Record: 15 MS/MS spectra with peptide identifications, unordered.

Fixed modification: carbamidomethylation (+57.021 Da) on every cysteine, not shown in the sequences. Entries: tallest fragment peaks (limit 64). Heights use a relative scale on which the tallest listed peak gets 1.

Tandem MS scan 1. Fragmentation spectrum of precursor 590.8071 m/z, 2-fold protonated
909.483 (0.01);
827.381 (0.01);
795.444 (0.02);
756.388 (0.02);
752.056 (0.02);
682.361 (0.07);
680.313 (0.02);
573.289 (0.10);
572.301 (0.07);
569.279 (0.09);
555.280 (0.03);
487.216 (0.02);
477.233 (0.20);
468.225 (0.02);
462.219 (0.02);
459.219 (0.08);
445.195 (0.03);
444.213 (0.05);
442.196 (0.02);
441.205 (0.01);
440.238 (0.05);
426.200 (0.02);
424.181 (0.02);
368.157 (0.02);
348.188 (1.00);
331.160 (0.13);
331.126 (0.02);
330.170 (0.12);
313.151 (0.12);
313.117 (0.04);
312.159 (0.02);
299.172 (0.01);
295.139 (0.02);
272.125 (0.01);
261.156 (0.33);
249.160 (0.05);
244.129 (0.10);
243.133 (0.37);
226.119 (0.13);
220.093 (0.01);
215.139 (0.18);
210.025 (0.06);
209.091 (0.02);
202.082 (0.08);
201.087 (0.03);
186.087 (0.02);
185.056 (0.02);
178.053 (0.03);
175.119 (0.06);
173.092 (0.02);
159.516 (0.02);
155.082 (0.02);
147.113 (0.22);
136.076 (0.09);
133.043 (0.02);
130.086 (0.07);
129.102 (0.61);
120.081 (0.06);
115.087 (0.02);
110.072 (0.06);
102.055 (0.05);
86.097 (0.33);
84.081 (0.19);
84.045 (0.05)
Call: EAANLLEGHAR [99%]
Intensity explained: 19%
Peak labels:
86.097  imm L/I
244.129  a3
569.279  y5
459.219  b9-H2O^2+
682.361  y6
175.119  y1
110.072  imm H
440.238  y4
84.045  imm E-H2O
102.055  a1
201.087  b2
795.444  y7
173.092  a2
368.157  b4-H2O
468.225  b9^2+
909.483  y8
272.125  b3

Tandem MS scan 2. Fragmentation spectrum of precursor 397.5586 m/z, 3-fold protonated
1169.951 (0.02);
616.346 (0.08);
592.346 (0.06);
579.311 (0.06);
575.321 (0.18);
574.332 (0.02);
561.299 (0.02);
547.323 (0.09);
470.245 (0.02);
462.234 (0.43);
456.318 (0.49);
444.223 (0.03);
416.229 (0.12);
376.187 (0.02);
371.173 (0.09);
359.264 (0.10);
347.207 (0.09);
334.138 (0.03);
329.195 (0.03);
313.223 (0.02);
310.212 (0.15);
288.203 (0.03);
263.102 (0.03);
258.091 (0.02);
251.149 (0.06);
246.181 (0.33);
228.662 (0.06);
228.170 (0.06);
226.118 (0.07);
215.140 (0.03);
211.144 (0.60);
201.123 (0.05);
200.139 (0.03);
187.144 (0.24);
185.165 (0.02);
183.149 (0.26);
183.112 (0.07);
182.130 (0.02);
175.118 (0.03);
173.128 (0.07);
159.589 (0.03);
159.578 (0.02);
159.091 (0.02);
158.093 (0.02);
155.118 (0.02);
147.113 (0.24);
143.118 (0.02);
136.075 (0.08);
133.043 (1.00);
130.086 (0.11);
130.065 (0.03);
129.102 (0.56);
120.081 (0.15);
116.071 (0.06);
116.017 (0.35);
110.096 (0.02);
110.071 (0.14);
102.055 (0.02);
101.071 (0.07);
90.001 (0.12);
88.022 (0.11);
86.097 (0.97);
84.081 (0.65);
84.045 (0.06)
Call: KAFDICPLVK [99%]
Intensity explained: 67%
Peak labels:
133.043  imm C(cam)
86.097  imm L/I
84.081  imm K-NH3
129.102  y1-H2O
456.318  y4
462.234  b4
246.181  y2
147.113  y1
575.321  b5
310.212  internal PLV
120.081  imm F
130.086  y1-NH3
359.264  y3
547.323  a5
347.207  b3
371.173  internal ICP
616.346  y5
183.112  b2-NH3
228.662  y4^2+
228.170  y2-H2O
329.195  b3-H2O
200.139  b2
444.223  b4-H2O
334.138  internal AFD
376.187  internal FDI
182.130  b2-H2O
470.245  internal CPLV

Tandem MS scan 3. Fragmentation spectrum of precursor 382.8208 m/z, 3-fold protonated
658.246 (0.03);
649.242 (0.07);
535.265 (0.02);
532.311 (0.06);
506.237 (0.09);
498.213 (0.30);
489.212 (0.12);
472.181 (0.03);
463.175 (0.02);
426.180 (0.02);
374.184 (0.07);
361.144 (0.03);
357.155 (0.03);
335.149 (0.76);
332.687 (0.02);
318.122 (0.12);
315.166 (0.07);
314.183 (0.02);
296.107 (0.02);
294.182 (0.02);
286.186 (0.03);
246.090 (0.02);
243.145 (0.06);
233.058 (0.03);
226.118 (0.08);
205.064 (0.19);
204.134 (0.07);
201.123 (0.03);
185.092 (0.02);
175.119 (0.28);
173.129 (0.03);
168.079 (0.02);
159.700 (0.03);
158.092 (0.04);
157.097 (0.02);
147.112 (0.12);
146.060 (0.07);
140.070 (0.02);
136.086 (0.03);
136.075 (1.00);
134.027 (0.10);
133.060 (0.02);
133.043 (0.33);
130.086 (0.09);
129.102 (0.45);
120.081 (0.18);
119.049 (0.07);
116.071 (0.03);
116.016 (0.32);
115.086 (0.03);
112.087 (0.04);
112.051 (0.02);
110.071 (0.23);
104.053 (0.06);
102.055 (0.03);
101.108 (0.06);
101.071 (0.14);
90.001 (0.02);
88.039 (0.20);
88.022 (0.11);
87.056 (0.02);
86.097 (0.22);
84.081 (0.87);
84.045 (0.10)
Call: KNMDCYCR [99%]
Intensity explained: 58%
Peak labels:
136.075  imm Y
84.081  imm K-NH3
335.149  y2
133.043  imm C(cam)
498.213  y3
175.119  y1
88.039  imm D
318.122  y2-NH3
489.212  b4
226.118  b2-NH3
649.242  b5
374.184  b3
243.145  b2
101.108  a1
104.053  imm M
158.092  y1-NH3
112.087  imm R-NH3
472.181  b4-NH3
357.155  b3-NH3
658.246  y4
87.056  imm N
168.079  y2^2+

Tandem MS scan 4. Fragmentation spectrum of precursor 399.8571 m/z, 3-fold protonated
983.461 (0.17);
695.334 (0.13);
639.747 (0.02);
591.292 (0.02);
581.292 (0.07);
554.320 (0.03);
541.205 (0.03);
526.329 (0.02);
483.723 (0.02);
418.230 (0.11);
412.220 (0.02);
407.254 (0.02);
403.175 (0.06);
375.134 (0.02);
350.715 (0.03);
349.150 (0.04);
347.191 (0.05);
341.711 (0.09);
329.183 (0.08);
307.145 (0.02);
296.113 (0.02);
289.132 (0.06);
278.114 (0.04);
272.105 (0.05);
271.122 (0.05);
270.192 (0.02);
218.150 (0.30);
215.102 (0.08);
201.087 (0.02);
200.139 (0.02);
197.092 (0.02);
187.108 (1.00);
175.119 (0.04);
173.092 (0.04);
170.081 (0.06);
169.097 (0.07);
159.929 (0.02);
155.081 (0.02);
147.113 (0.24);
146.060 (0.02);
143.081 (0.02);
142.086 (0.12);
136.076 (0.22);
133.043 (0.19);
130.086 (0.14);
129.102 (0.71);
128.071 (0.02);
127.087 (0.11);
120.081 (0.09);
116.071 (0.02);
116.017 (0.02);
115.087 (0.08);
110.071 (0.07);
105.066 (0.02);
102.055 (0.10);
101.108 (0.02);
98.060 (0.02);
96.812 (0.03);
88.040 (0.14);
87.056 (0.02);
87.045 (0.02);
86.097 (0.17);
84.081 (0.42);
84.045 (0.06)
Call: DVCKNYAEAK [99%]
Intensity explained: 76%
Peak labels:
187.108  a2
129.102  y1-H2O
84.081  imm K-NH3
218.150  y2
147.113  y1
136.076  imm Y
133.043  imm C(cam)
983.461  y8
88.040  a1
130.086  y1-NH3
695.334  y6
418.230  y4
102.055  imm E
215.102  b2
329.183  y3-H2O
581.292  y5
289.132  internal CK
403.175  internal CKN
84.045  imm E-H2O
347.191  y3
278.114  internal NY
349.150  internal NYA
173.092  internal AE-CO
483.723  y8-NH3^2+
201.087  internal AE
200.139  y2-H2O
412.220  y7^2+
375.134  b3
87.056  imm N
197.092  b2-H2O
101.108  imm K

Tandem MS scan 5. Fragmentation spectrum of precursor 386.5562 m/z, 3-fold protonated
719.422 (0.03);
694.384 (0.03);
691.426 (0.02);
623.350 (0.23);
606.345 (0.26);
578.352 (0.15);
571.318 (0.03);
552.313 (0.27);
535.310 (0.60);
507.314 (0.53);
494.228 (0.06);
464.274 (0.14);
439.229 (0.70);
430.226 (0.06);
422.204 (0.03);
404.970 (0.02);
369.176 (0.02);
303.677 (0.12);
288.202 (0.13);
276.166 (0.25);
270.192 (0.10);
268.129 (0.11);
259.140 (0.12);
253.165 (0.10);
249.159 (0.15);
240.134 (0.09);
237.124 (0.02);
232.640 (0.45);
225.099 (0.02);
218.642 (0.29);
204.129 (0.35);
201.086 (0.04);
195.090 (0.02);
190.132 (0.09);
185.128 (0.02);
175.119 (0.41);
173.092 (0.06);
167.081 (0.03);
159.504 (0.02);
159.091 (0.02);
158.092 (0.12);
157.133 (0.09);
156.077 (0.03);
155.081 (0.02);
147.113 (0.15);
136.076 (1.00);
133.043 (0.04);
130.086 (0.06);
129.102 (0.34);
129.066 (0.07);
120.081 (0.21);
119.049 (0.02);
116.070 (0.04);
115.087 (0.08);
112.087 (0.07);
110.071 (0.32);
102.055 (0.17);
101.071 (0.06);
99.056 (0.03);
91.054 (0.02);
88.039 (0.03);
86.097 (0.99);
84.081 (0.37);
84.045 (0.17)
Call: LRHGAALYTR [99%]
Intensity explained: 71%
Peak labels:
136.076  imm Y
86.097  imm L/I
439.229  y3
535.310  b5
507.314  a5
232.640  b4^2+
175.119  y1
204.129  b3^2+
110.071  imm H
552.313  y4
606.345  b6
276.166  y2
623.350  y5
578.352  a6
464.274  b4
259.140  y2-NH3
158.092  y1-NH3
303.677  b6^2+
253.165  b2-NH3
270.192  b2
157.133  internal AL-CO
129.066  internal GA
112.087  imm R-NH3
101.071  internal GA-CO
422.204  y3-NH3
694.384  y6
185.128  internal AL

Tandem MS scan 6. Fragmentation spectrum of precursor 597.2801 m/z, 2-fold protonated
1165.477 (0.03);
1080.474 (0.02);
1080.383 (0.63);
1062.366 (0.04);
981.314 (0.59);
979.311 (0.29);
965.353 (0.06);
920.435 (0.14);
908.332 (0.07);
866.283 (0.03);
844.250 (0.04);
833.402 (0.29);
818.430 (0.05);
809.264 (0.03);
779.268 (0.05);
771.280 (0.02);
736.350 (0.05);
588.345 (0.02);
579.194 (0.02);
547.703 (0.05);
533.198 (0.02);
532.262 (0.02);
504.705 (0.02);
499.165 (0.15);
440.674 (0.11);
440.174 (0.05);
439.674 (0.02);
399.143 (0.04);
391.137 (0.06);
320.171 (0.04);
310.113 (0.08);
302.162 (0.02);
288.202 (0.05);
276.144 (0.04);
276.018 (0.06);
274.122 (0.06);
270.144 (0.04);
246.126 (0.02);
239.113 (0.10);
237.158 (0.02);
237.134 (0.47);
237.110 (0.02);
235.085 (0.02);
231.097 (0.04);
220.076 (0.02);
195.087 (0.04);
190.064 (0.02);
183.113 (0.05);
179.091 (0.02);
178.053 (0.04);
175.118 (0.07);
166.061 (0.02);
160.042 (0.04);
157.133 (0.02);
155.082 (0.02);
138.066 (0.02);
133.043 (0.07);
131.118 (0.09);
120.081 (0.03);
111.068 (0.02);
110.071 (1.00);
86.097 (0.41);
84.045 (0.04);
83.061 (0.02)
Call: ICSPGFYGHR [99%]
Intensity explained: 36%
Peak labels:
110.071  imm H
86.097  imm L/I
833.402  y7
920.435  y8
133.043  imm C(cam)
175.118  y1
274.122  b2
736.350  y6
120.081  imm F
532.262  y4
246.126  a2
1080.474  y9

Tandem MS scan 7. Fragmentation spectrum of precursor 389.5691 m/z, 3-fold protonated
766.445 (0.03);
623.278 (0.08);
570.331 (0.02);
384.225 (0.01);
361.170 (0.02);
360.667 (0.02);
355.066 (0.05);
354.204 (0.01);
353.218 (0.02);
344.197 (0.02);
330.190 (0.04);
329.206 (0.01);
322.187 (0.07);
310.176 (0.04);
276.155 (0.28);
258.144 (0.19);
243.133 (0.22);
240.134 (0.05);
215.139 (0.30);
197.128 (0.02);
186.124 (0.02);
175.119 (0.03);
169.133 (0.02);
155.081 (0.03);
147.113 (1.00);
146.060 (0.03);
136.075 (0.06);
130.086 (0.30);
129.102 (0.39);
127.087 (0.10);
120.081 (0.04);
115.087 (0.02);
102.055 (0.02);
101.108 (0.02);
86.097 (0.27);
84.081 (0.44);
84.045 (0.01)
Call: KSGKPVFIYK [90%]
Intensity explained: 63%
Peak labels:
147.113  y1
84.081  imm K-NH3
129.102  y1-H2O
130.086  y1-NH3
86.097  imm L/I
136.075  imm Y
310.176  y2
120.081  imm F
766.445  y6
186.124  internal GK
101.108  a1
197.128  internal PV
169.133  internal PV-CO
570.331  y4
344.197  internal PVF
384.225  b4-NH3

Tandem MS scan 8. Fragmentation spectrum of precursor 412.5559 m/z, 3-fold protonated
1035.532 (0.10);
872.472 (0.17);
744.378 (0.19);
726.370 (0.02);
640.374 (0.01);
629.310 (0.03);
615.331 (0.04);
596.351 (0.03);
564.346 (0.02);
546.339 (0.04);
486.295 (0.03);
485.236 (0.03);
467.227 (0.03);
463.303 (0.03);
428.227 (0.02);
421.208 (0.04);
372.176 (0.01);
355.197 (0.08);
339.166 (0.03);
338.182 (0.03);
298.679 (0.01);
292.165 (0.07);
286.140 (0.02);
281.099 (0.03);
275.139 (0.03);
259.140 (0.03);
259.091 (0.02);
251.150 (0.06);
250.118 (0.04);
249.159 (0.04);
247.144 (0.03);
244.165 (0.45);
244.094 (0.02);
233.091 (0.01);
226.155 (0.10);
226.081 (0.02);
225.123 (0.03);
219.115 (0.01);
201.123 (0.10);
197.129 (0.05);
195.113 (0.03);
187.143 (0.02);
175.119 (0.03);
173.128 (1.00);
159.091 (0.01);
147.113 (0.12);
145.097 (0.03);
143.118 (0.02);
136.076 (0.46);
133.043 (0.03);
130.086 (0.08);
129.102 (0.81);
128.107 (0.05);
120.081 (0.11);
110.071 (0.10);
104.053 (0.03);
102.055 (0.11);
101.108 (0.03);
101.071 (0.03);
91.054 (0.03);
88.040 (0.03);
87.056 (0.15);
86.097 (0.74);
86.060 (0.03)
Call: SLYKEELEPK [99%]
Intensity explained: 77%
Peak labels:
173.128  a2
129.102  y1-H2O
86.097  imm L/I
136.076  imm Y
244.165  y2
744.378  y6
872.472  y7
147.113  y1
102.055  imm E
226.155  y2-H2O
1035.532  y8
201.123  b2
130.086  y1-NH3
355.197  y3-H2O
292.165  internal YK
615.331  y5
421.208  internal YKE
486.295  y4
101.108  imm K
259.091  internal EE
428.227  y7-NH3^2+
726.370  y6-H2O
372.176  internal EEL

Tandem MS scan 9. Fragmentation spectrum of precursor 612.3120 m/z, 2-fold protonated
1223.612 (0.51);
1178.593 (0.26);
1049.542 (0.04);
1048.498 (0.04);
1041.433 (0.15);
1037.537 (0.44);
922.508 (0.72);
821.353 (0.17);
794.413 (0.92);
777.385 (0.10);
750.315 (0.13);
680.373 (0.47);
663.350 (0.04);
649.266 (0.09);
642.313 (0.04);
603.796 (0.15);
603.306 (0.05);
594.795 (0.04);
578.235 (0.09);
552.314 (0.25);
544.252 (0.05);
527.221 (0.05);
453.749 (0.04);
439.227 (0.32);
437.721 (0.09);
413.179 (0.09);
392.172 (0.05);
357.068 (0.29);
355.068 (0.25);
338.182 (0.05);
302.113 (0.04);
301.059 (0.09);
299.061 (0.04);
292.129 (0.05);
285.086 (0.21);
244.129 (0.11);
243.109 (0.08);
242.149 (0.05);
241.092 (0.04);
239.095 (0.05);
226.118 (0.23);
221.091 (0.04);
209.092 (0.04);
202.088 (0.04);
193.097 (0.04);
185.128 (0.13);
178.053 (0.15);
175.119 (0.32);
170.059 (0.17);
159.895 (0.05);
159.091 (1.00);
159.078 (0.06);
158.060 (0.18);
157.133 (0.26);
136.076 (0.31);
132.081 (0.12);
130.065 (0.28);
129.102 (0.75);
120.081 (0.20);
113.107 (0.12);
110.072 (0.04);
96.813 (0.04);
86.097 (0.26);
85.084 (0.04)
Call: WDKNQITYR [99%]
Intensity explained: 55%
Peak labels:
159.091  imm W
794.413  y6
922.508  y7
1223.612  precursor
680.373  y5
1037.537  y8
439.227  y3
175.119  y1
136.076  imm Y
86.097  imm L/I
552.314  y4
603.796  precursor-NH3^2+
244.129  internal DK
777.385  y6-NH3
413.179  b3-NH3
243.109  internal NQ
544.252  b4
242.149  internal QI
338.182  y2
603.306  precursor-H2O^2+
527.221  b4-NH3
302.113  b2
663.350  y5-NH3

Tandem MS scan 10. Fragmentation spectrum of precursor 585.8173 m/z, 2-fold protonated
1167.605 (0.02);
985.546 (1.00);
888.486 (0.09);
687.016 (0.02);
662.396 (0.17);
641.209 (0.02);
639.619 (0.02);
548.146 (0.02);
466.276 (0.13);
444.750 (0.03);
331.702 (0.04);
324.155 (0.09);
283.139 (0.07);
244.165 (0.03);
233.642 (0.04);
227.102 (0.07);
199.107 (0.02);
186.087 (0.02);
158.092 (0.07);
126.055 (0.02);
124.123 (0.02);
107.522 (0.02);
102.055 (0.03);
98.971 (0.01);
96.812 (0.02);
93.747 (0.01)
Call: NAPPEPVPPPR [90%]
Intensity explained: 88%
Peak labels:
985.546  y9
662.396  y6
466.276  y4
324.155  internal PPE
888.486  y8
158.092  a2
227.102  internal PE
283.139  b3
331.702  y6^2+
444.750  y8^2+
102.055  imm E
199.107  internal PE-CO
186.087  b2

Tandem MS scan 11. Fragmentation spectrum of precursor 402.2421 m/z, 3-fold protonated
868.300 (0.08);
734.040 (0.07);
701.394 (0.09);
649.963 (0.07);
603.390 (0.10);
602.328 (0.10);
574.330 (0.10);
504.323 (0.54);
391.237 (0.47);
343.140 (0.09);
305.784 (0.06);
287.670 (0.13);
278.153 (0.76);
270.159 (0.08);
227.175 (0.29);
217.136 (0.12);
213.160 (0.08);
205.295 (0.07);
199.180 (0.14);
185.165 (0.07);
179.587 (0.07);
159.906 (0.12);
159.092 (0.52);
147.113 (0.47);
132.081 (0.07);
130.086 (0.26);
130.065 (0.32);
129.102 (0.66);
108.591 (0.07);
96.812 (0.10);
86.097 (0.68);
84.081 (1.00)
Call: KLSSWVLLMK [99%]
Intensity explained: 81%
Peak labels:
84.081  imm K-NH3
278.153  y2
86.097  imm L/I
129.102  y1-H2O
504.323  y4
159.092  imm W
147.113  y1
391.237  y3
227.175  internal LL
130.086  y1-NH3
199.180  internal LL-CO
602.328  b5
574.330  a5
603.390  y5
701.394  b6
213.160  internal VL
185.165  internal VL-CO

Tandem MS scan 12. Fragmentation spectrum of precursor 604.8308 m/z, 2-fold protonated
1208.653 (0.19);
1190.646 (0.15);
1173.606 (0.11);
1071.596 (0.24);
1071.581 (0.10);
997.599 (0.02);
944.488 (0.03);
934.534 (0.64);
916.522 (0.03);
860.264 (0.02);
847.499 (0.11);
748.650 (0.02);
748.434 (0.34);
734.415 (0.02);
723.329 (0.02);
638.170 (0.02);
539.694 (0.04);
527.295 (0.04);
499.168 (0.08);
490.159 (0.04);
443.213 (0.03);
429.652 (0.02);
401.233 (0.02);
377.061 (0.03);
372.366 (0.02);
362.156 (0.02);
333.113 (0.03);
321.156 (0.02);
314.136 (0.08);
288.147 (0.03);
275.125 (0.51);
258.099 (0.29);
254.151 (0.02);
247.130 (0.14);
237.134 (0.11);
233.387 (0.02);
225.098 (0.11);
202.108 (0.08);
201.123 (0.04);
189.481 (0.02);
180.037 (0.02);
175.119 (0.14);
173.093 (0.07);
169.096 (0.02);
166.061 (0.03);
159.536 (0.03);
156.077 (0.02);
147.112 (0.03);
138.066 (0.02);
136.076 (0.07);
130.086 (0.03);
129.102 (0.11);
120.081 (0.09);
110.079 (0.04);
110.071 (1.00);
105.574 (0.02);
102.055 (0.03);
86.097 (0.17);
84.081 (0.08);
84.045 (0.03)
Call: HHSVPISIYR [99%]
Intensity explained: 65%
Peak labels:
110.071  imm H
934.534  y8
275.125  b2
748.434  y6
1071.596  y9
1208.653  precursor
86.097  imm L/I
175.119  y1
247.130  a2
847.499  y7
225.098  internal HS
136.076  imm Y
527.295  y9-H2O^2+
201.123  internal IS
443.213  b4-H2O
916.522  y8-H2O
362.156  b3
321.156  y2-NH3

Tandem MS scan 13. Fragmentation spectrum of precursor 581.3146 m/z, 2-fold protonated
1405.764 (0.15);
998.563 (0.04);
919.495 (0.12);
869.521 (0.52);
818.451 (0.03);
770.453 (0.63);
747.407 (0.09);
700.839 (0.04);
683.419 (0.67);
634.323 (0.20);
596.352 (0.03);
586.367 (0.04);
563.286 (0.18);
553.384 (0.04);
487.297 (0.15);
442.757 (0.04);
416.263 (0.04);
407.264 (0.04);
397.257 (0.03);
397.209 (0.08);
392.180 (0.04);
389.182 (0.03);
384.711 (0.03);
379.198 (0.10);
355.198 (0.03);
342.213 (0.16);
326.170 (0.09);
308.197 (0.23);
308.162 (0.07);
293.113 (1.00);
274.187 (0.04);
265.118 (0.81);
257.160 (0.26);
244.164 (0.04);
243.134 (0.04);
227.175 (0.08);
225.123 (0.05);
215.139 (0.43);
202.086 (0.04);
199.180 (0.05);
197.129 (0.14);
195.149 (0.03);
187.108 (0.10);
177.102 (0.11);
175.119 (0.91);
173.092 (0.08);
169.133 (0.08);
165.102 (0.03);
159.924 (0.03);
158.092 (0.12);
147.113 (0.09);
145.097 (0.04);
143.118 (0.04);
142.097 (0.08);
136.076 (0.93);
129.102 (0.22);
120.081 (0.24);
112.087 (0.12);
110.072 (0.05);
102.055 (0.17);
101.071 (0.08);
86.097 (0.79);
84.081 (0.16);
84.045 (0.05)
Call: YEVSPVALQR [99%]
Intensity explained: 67%
Peak labels:
293.113  b2
136.076  imm Y
175.119  y1
265.118  a2
86.097  imm L/I
683.419  y6
770.453  y7
869.521  y8
102.055  imm E
342.213  y6^2+
487.297  y4
197.129  internal PV
112.087  imm R-NH3
158.092  y1-NH3
187.108  internal VS
169.133  internal PV-CO
101.071  imm Q
84.045  imm E-H2O
416.263  y3
998.563  y9
392.180  b3
586.367  y5
355.198  internal SPVA

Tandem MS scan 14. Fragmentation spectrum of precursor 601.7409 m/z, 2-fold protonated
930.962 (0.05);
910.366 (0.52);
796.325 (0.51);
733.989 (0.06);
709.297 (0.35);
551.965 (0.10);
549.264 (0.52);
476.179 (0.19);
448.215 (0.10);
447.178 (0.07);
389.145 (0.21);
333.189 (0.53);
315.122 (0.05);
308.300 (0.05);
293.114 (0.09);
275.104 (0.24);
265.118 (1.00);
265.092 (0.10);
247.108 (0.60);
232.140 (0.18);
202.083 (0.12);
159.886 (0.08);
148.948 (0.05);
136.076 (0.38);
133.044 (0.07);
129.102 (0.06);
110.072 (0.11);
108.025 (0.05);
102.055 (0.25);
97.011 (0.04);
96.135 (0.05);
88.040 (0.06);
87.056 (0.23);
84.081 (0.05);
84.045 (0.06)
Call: EYNSCTDTGR [99%]
Intensity explained: 79%
Peak labels:
265.118  a2
333.189  y3
549.264  y5
910.366  y8
796.325  y7
136.076  imm Y
709.297  y6
102.055  a1
275.104  b2-H2O
87.056  imm N
389.145  b3-H2O
476.179  b4-H2O
232.140  y2
202.083  internal NS
448.215  y4
293.114  b2
447.178  y8-NH3^2+
133.044  imm C(cam)
88.040  imm D
84.045  imm E-H2O

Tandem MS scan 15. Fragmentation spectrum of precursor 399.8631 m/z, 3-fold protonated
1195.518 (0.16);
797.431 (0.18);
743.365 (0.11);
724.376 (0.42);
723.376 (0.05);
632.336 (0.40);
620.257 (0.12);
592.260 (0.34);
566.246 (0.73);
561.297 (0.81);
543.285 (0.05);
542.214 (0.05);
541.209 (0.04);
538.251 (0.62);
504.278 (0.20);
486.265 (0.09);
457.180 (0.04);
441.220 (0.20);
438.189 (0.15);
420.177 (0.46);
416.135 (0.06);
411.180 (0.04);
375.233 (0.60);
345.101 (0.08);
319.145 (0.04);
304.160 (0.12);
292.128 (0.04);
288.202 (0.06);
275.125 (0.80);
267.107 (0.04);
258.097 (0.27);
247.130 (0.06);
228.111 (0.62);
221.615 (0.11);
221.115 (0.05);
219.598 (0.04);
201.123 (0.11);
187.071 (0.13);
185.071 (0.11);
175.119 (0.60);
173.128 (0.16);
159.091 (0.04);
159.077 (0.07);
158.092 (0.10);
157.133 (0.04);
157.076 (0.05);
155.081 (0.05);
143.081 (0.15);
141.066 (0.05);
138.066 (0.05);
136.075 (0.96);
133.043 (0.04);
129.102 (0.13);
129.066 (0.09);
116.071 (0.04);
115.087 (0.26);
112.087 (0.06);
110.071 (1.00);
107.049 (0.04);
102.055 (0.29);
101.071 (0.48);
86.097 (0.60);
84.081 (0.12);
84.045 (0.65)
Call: HHYQAGESLR [99%]
Intensity explained: 73%
Peak labels:
110.071  imm H
136.075  imm Y
561.297  y5
275.125  b2
566.246  b4
84.045  imm E-H2O
538.251  a4
375.233  y3
86.097  imm L/I
175.119  y1
101.071  imm Q
420.177  b3-H2O
632.336  y6
102.055  imm E
504.278  y4
173.128  internal SL-CO
438.189  b3
187.071  internal GE
620.257  b5-NH3
743.365  y7-NH3
201.123  internal SL
158.092  y1-NH3
129.066  internal AG
486.265  y4-H2O
159.077  internal GE-CO
288.202  y2
112.087  imm R-NH3
247.130  a2
138.066  b2^2+
543.285  y5-H2O
219.598  b3^2+
319.145  b5^2+
292.128  internal YQ

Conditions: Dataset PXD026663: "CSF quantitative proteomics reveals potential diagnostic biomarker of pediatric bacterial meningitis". Organism: Homo sapiens. The sample was digested using trypsin. MS/MS acquired on Q Exactive. The peak lists were processed by MaxQuant, which moves fragments of known charge to their 1+ m/z.